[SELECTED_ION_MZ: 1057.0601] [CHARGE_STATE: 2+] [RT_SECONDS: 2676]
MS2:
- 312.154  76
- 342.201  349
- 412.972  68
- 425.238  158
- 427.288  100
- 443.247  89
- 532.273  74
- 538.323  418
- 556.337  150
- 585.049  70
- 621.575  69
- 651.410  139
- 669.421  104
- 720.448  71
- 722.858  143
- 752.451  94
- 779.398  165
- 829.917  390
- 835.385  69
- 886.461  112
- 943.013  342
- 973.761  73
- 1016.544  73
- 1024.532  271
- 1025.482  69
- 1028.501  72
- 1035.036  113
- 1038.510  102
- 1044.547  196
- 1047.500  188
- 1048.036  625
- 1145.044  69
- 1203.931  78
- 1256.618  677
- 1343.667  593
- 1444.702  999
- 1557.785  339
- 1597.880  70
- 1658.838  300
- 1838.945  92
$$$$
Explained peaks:
342.20 b3
443.25 internal-DLLT
532.27 y5
538.32 b5-H2O
556.34 b5
651.41 b6-H2O
669.42 b6
722.86 y13 2+
752.45 b7-H2O
779.40 y14 2+
829.92 y15 2+
886.46 y16 2+
943.01 y17 2+
1044.55 y9
1048.04 prec-H2O 2+
1256.62 y11
1343.67 y12
1444.70 y13
1557.79 y14
1658.84 y15
1838.95 b17
Proposed sequence: LDLLTITSPDNLREGAEQK
Match confidence: 99%
Could also be: none close
Theoretical neutral mass: 2112.1063 Da
Share of listed intensity explained: 77%
Bonds covered: 10 of 18
Neutral mass: 2112.106 Da

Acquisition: Conditions of this sample: run type: standard. For these spectra the fragmentation method was HCD. These are synthetic peptides, not a digest.